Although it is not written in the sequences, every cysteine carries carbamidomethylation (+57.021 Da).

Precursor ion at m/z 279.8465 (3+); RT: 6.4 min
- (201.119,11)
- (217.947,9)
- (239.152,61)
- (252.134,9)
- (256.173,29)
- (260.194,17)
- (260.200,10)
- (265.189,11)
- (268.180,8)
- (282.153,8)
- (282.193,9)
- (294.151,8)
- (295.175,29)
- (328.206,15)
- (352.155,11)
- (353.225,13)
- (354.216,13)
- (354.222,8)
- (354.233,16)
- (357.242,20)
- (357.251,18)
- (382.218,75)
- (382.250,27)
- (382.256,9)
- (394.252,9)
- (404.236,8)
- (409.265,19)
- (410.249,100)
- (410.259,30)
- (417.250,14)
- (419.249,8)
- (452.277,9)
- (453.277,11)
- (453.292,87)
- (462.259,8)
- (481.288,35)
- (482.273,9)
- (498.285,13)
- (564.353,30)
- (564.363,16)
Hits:
- VRPGAPIK (prob. 98%)
Mods: none
Calculated monoisotopic mass: 836.5232 Da
Precursor error: -6.6 ppm
Matched intensity: 54%
Observed mass: 836.518 Da
Fragment annotation:
- (201.119,11) <none>
- (217.947,9) <none>
- (239.152,61) <b(2)-NH3>
- (252.134,9) <none>
- (256.173,29) <b(2)>
- (260.194,17) <y(2)>
- (260.200,10) <none>
- (265.189,11) <none>
- (268.180,8) <none>
- (282.153,8) <none>
- (282.193,9) <none>
- (294.151,8) <none>
- (295.175,29) <none>
- (328.206,15) <none>
- (352.155,11) <none>
- (353.225,13) <b(3)>
- (354.216,13) <none>
- (354.222,8) <none>
- (354.233,16) <none>
- (357.242,20) <none>
- (357.251,18) <y(3)>
- (382.218,75) <internal RPGA>
- (382.250,27) <a(4)>
- (382.256,9) <none>
- (394.252,9) <none>
- (404.236,8) <none>
- (409.265,19) <none>
- (410.249,100) <b(4)>
- (410.259,30) <none>
- (417.250,14) <none>
- (419.249,8) <none>
- (452.277,9) <none>
- (453.277,11) <none>
- (453.292,87) <a(5)>
- (462.259,8) <none>
- (481.288,35) <b(5)>
- (482.273,9) <none>
- (498.285,13) <none>
- (564.353,30) <none>
- (564.363,16) <none>

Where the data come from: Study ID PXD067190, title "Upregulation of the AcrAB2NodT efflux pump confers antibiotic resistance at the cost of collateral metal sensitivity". The analysed material came from Caulobacter vibrioides. The sample: material: whole cells (total protein fraction). For digestion, trypsin was used. Instrument for these spectra: timsTOF Pro.